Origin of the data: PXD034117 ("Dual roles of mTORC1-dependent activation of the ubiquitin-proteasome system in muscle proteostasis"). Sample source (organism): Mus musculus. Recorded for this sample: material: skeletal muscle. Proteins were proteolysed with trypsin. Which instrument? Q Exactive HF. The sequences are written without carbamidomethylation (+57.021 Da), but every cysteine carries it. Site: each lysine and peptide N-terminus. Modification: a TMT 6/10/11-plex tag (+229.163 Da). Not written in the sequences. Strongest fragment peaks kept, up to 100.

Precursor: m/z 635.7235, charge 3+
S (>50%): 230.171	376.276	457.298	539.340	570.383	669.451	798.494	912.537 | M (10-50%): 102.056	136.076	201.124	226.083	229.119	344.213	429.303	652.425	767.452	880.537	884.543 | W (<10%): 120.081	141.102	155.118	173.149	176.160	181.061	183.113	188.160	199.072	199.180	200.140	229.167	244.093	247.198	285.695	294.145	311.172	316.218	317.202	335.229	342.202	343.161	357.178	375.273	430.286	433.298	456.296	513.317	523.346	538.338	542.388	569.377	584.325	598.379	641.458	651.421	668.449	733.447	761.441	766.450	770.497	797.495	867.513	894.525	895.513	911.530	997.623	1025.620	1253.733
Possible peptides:
- NLLVENIIDIYK (prob. 0.99)
Formula: C83[13C]8H151N17[15N]2O24; Theoretical neutral mass: 1904.1388 Da; Precursor error: +5.2 ppm; Intensity explained: 88%; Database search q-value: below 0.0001; Precursor neutral mass: 1904.149 Da; Order not fixed by the main ion series: none
Matched peaks: imm. E at 102.056, imm. Y at 136.076, internal VE-CO at 201.124, internal EN-H2O at 226.083, internal VE at 229.119, intact tag at 230.171, internal EN at 244.093, a1 at 316.218, internal LVE at 342.202, internal VEN at 343.161, b1 at 344.213, internal ENI at 357.178, y1 at 376.276, a2 at 429.303, b2 at 457.298, y2 at 539.340, a3 at 542.388, b3 at 570.383, a4 at 641.458, y3 at 652.425, b4 at 669.451, y4 at 767.452, a5 at 770.497, b5 at 798.494, y5 at 880.537, a6 at 884.543, b6-H2O at 894.525, b6-NH3 at 895.513, b6 at 912.537, a7 at 997.623, b7 at 1025.620, b9 at 1253.733